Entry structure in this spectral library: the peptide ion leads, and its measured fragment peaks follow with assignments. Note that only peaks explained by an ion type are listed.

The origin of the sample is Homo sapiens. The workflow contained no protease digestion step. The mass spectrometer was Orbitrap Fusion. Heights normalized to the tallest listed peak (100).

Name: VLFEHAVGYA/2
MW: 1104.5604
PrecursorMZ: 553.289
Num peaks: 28
84.0443 2 Imm-E-18
86.0961 23 Imm-L/I
110.0710 6 Imm-H
120.0808 10 Imm-F
136.0754 18 Imm-Y
185.1649 13 a2
193.0970 4 int. GY-28
209.1034 2 int. HA
213.1596 8 b2
221.0919 3 int. GY
233.1650 5 int. LF-28
253.1181 2 y2
261.1598 4 int. LF
310.1398 3 y3
338.1461 2 int. EHA
414.1775 5 int. FEH
485.2146 4 int. FEHA
617.3025 1 y6
626.3287 2 b5
697.3657 8 b6
746.3472 2 y7
796.4335 12 b7
853.4557 15 b8
893.4124 30 y8
988.5228 13 a9
1006.4984 3 y9
1016.5190 22 b9
1105.5681 100 prec
Estimated confidence: near certain, 99%

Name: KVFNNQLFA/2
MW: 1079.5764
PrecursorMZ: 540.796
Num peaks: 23
84.0431 6 Imm-Q-17
84.0807 7 Imm-K-17
86.0961 31 Imm-L/I
87.0552 4 Imm-N
101.0707 3 Imm-Q
120.0808 60 Imm-F
237.1235 25 y2
243.1093 2 int. NQ
262.1187 3 int. FN
375.2395 3 b3
472.2556 4 b4-17
489.2832 2 b4
504.2205 3 int. FNNQ
586.2986 3 b5-17
603.3256 9 b5
714.3561 9 b6-17
731.3839 37 b6
816.4715 4 a7
827.4420 9 b7-17
844.4670 100 b7
963.5400 10 a8
974.5062 12 b8-17
991.5372 36 b8
Estimated confidence: near certain, 99%

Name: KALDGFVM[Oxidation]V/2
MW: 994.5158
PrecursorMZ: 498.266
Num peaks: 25
84.0807 23 Imm-K-17
86.0961 29 Imm-L/I
118.0861 13 y1
120.0807 8 Imm-F
183.1127 2 b2-17
201.1236 15 y2-64
247.1115 3 y2-18
265.1219 22 y2
285.2276 3 a3
295.2126 2 b3-18
313.2236 4 b3
320.1244 3 int. DGF
364.1904 4 y3
366.2075 3 b7(2+)
428.2510 5 b4
485.2710 2 b5
604.3450 6 a6
632.3402 31 b6
683.3086 2 y6
703.4127 6 a7
713.3982 4 b7-18
731.4089 73 b7
814.4426 7 b8-64
878.4434 100 b8
995.5239 72 prec
Estimated confidence: near certain, 99%